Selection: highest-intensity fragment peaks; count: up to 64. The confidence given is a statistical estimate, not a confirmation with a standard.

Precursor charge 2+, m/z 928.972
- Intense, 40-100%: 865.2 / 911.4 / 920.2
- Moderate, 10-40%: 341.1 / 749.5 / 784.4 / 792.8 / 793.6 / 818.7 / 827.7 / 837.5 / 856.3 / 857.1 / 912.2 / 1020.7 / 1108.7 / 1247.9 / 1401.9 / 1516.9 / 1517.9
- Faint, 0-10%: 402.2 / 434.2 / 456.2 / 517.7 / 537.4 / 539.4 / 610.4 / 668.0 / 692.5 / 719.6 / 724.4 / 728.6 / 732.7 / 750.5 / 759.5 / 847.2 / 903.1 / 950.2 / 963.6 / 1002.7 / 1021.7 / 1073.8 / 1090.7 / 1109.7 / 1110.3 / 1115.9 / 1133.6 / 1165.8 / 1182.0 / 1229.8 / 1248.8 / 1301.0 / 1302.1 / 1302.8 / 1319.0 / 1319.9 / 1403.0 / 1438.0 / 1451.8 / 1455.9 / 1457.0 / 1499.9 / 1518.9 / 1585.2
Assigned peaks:
- precursor-H2O^2, 920.2
- b16^2, 856.3
- b14, 1516.9
- b15^2, 827.7
- y10, 1020.7
- b7, 837.5
- y7, 749.5
- b10, 1108.7
- b14 M+1, 1517.9
- y12, 1247.9
- b15-H2O^2, 818.7
- b13, 1401.9
- b16-H2O^2, 847.2
- b5, 610.4
- y14-H2O^2, 719.6
- y10 M+1, 1021.7
- y13, 1319.0
- y4, 456.2
- y11, 1133.6
- y10-H2O, 1002.7
- y13 M+1, 1319.9
- y14^2, 728.6
- y12-H2O, 1229.8
- b13 M+1, 1403.0
- b10 M+1, 1109.7
- y12 M+1, 1248.8
- b14-NH3, 1499.9
- b11, 1165.8
- y14, 1455.9
- y7 M+1, 750.5
- b12, 1302.8
- b6, 724.4
- y9, 963.6
- y6, 692.5
- b10-H2O, 1090.7
- y14-H2O, 1438.0
- y11-H2O, 1115.9
- b3, 402.2
- y5-H2O, 537.4
- b4, 539.4
Plausible peptides:
1. (cam)-SKEHANIGTIGHVDHGK, 0.85
2. another sequence or form, 0.15
Modifications: carbamidomethylation on the N-terminus
Elemental formula: C78H125N27O26
Bond coverage: 13 of 16
Taxon: Staphylococcus aureus
Precursor neutral mass: 1855.929 Da
Residues the ladder does not order: S1-E3, T9-I10

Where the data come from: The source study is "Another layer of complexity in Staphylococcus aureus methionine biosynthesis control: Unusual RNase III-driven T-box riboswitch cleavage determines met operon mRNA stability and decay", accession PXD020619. Sampled organism(s): Staphylococcus aureus subsp. aureus str. Newman. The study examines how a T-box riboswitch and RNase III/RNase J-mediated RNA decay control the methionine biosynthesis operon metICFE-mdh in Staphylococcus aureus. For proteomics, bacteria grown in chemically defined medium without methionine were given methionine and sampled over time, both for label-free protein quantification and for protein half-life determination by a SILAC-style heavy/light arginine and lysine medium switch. Sample conditions: strain: Newman; material: cells; medium: chemically defined medium without methionine; treatment: methionine addition after methionine deprivation; dose: 10 mM methionine. Cleaved with trypsin. Fragments were measured at unit resolution, so match them within 0.5 m/z.